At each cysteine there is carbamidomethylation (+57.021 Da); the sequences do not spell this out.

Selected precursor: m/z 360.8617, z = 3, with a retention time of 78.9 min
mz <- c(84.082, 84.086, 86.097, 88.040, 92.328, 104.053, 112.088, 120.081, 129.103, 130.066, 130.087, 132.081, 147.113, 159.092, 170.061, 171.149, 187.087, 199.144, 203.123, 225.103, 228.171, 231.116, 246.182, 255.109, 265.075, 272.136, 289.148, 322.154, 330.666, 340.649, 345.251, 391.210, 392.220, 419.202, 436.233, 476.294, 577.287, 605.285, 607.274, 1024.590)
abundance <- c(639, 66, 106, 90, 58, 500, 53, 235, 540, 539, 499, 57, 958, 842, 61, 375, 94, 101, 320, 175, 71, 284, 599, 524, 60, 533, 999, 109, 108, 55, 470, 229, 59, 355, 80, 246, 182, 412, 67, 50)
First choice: DRFWMVVK
Estimated confidence: 0.99
Modified residues: none
Calculated monoisotopic mass: 1079.5586 Da
Precursor mass error: +4.3 ppm
Explained intensity: 77%
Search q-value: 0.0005
Protein: Mitochondrial amidoxime reducing component 2 (Mtarc2, Q922Q1)
Residues: 90-97
Taxon: Mus musculus
Stretches of unproven order: D1-R2
Fragment matches:
84.08 → Imm-K-17
88.04 → a1
104.05 → Imm-M
112.09 → Imm-R-17
120.08 → Imm-F
129.10 → y1-18
130.09 → y1-17
147.11 → y1
159.09 → Imm-W
171.15 → internal VV-28
199.14 → internal VV
203.12 → internal MV-28
228.17 → y2-18
231.12 → internal MV
246.18 → y2
255.11 → b2-17
272.14 → b2
345.25 → y3
391.21 → a3
419.20 → b3
476.29 → y4
577.29 → a4
605.29 → b4

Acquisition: Species of origin: Mus musculus. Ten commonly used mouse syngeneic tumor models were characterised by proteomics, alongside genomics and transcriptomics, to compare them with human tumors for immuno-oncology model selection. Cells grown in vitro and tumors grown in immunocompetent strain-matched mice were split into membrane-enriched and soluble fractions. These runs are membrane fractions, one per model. The sample: strain: RENCA; tumor type: renal cancer; extract: membrane-enriched fraction. Proteins were digested with trypsin. Fragment spectra were generated by HCD and measured on Q Exactive.